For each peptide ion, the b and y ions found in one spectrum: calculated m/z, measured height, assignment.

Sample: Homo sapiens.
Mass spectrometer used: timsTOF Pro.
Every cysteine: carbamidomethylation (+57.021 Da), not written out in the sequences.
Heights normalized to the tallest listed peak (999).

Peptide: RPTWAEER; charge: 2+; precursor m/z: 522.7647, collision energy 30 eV
254.161 261 b2
304.162 396 y2
355.209 442 b3
504.241 67 y4
541.288 469 b4
612.325 181 b5
690.321 999 y5
741.368 543 b6
791.368 148 y6
870.410 362 b7
888.421 892 y7